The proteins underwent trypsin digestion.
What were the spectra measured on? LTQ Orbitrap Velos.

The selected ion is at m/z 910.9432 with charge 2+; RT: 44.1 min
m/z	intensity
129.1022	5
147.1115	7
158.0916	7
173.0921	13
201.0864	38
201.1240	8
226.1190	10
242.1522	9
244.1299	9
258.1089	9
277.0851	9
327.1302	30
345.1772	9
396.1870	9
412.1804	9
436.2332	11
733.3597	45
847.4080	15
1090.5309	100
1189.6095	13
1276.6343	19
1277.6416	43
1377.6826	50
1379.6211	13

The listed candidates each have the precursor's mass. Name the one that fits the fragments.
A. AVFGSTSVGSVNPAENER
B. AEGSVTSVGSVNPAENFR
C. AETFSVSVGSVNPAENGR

Answer B: AEGSVTSVGSVNPAENFR.

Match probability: 0.99
Identified fragments: {"y(3)": 436.2332, "y(6)": 733.3597, "y(7)": 847.4080, "y(10)": 1090.5309, "y(11)": 1189.6095, "y(12)": 1276.6343, "y(13)": 1377.6826, "b(2)": 201.0864, "b(3)": 258.1089, "y(1)-NH3": 158.0916, "b(4)-H2O": 327.1302, "a(2)": 173.0921, "VT internal": 201.1240, "GSV-H2O internal": 226.1190, "GSV internal": 244.1299, "GSVT internal": 345.1772}